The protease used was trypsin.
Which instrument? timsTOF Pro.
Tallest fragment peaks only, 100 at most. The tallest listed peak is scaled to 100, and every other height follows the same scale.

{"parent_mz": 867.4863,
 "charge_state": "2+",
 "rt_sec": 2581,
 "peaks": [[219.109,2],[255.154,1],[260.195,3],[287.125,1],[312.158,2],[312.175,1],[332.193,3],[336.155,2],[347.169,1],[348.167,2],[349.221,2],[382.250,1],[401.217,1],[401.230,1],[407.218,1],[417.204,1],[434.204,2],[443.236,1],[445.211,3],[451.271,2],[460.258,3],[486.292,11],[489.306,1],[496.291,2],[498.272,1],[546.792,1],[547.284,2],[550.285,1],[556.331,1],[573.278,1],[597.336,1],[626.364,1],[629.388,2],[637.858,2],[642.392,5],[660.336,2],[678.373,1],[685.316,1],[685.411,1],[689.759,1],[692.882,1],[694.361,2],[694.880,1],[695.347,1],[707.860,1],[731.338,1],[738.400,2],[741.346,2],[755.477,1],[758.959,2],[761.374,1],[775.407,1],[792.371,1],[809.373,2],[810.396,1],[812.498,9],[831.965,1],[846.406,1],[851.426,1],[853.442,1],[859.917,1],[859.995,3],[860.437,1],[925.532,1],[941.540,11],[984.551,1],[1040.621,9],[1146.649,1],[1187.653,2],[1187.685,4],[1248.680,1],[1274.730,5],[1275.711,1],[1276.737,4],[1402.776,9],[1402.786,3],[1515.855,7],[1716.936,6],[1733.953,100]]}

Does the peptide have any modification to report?
Modifications to report: none.

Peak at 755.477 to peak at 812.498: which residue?
That is a gap of 57.021, so it matches glycine (G) (residue mass 57.021).

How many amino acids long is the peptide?
It has 15 residues.

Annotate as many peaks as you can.
260.195 = y2, 486.292 = y4, 642.392 = y5, 755.477 = y6, 812.498 = y7, 941.540 = y8, 1040.621 = y9, 1187.685 = y10, 1274.730 = y11, 637.858 = y11 2+, 1402.776 = y12, 1515.855 = y13, 831.965 = y14 2+, 219.109 = b2, 332.193 = b3, 460.258 = b4, 547.284 = b5, 694.361 = b6, 1248.680 = b11, 692.882 = y12-H2O 2+, 443.236 = b4-NH3, 775.407 = b7-H2O, 1733.953 = prec, 496.291 = int LRPE

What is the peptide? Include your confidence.
AFIQSFVEGLRPELK
Estimated probability: 99%

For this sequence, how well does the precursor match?
Using the theoretical m/z of 867.4829, one obtains an error of +3.9 ppm.

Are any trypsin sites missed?
Count: 0.